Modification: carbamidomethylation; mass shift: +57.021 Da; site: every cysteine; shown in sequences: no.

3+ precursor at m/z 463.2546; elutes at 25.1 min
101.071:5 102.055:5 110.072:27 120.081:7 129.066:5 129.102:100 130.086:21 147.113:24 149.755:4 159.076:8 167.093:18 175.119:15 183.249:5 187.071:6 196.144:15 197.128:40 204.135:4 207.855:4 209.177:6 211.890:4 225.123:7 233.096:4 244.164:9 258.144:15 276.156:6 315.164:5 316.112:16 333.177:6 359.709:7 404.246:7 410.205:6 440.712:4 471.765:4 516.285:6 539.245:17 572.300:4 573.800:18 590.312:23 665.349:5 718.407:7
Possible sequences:
* QLDAEIKADKEK, probability 0.99
Modifications: none; Elemental formula: C59H102N16O22; Error: +4.7 ppm; Matched intensity: 60%; Bonds covered: 7 of 11; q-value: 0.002; Protein: WD repeat-containing protein 91 (WDR91, A4D1P6); Protein's organism: Homo sapiens; Neutral mass: 1386.742 Da; Order not fixed by the main ion series: Q1-L2, A4-I6, A8-D9
Matched peaks: y1 at 147.113; y2 at 276.156; y3 at 404.246; y5 at 590.312; y6 at 718.407; y6²⁺ at 359.709; y9²⁺ at 516.285; y10²⁺ at 573.800; y1-H2O at 129.102; y1-NH3 at 130.086; y2-H2O at 258.144; y5-H2O at 572.300; y8-H2O²⁺ at 471.765; b2-NH3 at 225.123; b4-H2O at 410.205; b5-H2O at 539.245; a1 at 101.071; KAD internal at 315.164; DAE internal at 316.112; immonium E at 102.055

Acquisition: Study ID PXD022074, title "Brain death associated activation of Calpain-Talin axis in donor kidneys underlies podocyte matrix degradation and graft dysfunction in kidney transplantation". Sample from Homo sapiens. The study asks whether proteolytic degradation of podocyte cytoskeletal proteins in kidneys donated after brain death relates to post-transplant graft dysfunction. Pooled donor kidney biopsies from suboptimal and good outcome groups were separated by SDS-PAGE, and gel lanes were cut into slices for protein topography and migration analysis (PROTOMAP). Each pool was run in two aliquot lanes. Recorded for this sample: run type: fraction series; material: kidney cortex biopsy, pooled; fraction: gel slice 09. Protease used: trypsin. Acquisition was done on Q Exactive HF.